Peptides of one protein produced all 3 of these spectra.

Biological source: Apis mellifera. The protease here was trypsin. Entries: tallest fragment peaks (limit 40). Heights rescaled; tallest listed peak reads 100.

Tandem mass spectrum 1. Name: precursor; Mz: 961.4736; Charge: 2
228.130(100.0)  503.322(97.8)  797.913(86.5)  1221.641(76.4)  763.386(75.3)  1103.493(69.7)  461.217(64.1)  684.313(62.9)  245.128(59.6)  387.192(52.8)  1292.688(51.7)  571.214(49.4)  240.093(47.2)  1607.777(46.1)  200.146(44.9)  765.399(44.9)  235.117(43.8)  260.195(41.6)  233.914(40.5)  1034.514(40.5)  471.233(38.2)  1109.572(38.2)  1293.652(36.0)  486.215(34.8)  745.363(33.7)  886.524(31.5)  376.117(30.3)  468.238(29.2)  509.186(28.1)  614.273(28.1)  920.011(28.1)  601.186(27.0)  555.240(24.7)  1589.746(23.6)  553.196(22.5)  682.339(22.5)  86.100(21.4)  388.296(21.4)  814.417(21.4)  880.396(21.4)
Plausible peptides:
  NISSDLALVDMMEDKLK 90%
Identified fragments:
b2: 228.130
y4: 503.322
y10: 1221.641
y6: 763.386
b7-NH3: 684.313
y11: 1292.688
y14: 1607.777
a2: 200.146
y2: 260.195
y6-H2O: 745.363
int. MED: 376.117
y14-H2O: 1589.746
y3: 388.296
b8: 814.417

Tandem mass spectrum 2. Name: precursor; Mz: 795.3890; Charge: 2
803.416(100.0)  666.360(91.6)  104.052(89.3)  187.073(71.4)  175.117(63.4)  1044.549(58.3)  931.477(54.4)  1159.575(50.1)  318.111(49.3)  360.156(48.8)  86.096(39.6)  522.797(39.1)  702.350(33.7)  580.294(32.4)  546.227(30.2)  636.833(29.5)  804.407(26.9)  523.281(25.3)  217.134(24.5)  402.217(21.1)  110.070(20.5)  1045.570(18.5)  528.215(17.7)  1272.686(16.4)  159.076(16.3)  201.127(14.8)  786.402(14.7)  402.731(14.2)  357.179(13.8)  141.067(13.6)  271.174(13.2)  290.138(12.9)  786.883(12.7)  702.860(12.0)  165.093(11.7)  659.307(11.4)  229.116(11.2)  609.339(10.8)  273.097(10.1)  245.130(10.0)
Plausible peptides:
  GEMLDLQHGSSFLR 99%
Identified fragments:
y7: 803.416
y6: 666.360
immonium M: 104.052
b2: 187.073
y1: 175.117
y9: 1044.549
y8: 931.477
y10: 1159.575
b3: 318.111
int. MLD: 360.156
immonium L/I: 86.096
y9²⁺: 522.797
y12²⁺: 702.350
y10²⁺: 580.294
b5: 546.227
y11²⁺: 636.833
y7 iso1: 804.407
int. ML-CO: 217.134
y7²⁺: 402.217
immonium H: 110.070
y9 iso1: 1045.570
b5-H2O: 528.215
y11: 1272.686
a2: 159.076
int. LD-CO: 201.127
precursor-H2O²⁺: 786.402
int. DLQ: 357.179
y2-NH3: 271.174
precursor-NH3²⁺: 786.883
y12²⁺ iso1: 702.860
b6: 659.307
int. LD: 229.116
y5: 609.339
int. ML: 245.130

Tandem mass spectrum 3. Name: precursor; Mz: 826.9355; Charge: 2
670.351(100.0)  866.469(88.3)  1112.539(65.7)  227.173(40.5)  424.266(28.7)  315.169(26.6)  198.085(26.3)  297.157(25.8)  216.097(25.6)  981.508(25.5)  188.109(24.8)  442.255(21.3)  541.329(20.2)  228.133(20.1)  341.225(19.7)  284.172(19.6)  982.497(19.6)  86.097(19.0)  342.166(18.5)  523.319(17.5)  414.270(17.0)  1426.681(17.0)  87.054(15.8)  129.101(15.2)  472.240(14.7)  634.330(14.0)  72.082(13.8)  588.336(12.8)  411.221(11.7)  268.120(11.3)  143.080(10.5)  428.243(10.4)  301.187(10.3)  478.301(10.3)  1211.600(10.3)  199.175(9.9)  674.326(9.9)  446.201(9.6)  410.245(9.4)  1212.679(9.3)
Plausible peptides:
  LLNTVMDPVPTSTHK 99%
Identified fragments:
y6: 670.351
y8: 866.469
y10: 1112.539
b2: 227.173
b4-H2O: 424.266
int. NTV: 315.169
int. NT-H2O: 198.085
int. NTV-H2O: 297.157
int. NT: 216.097
y9: 981.508
b4: 442.255
b5: 541.329
int. LN: 228.133
b3: 341.225
y2: 284.172
y9 iso1: 982.497
immonium L/I: 86.097
b5-H2O: 523.319
a4: 414.270
y13: 1426.681
immonium N: 87.054
y1-H2O: 129.101
y4: 472.240
immonium V: 72.082
int. LNTV: 428.243
y11: 1211.600
a2: 199.175
int. NTVM: 446.201

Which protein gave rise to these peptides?
L-lactate dehydrogenase (LOC411188, A0A7M7TFA8).

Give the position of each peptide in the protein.
LLNTVMDPVPTSTHK (11-25), NISSDLALVDMMEDKLK (46-62), GEMLDLQHGSSFLR (63-76).

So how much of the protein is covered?
Coverage = 46/335 residues = 14%.